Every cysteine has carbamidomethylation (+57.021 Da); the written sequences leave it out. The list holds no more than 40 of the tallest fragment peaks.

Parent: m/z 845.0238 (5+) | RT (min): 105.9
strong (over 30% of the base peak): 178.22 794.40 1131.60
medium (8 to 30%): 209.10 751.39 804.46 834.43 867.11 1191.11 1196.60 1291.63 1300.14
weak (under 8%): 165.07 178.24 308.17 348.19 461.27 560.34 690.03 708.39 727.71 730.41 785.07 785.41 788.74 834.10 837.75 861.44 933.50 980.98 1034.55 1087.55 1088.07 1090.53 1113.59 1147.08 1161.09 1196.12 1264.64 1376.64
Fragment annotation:
* 348.19 = y4
* 461.27 = y5
* 560.34 = y6
* 804.46 = y8
* 933.50 = y9
* 1034.55 = y10
* 1131.60 = y11
* 1291.63 = y12
* 209.10 = b2
* 308.17 = b3
* 708.39 = b14^2+
* 727.71 = b21^3+
* 751.39 = b22^3+
* 1191.11 = b23^2+
* 794.40 = b23^3+
* 1264.64 = b24^2+
* 1300.14 = b25^2+
* 867.11 = b25^3+
* 1113.59 = y11-H2O
Ranking:
* HAVLGAANSRPDLILTGHQDNAEFALAM[Oxidation]CPTEPFVLSGGK (probable)
Mods: oxidation on M28
Formula: C184H290N52O58S2
Precursor error: +1.0 ppm
Share of listed intensity explained: 54%
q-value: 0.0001
Protein: WD-40 repeat-containing protein MSI4 (MSI4, O22607)
Species: Arabidopsis thaliana
Order taken from the database: H1-A2, L4-I14, L15-N21, L26-M28, P33-F34, S37-K40

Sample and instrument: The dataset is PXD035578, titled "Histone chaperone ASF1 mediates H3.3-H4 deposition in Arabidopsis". Taxon: Arabidopsis thaliana. Sample conditions: strain: Col-0; method: IP-MS, 140 min gradient, Orbitrap. Protein cleavage by trypsin. Acquired with HCD fragmentation.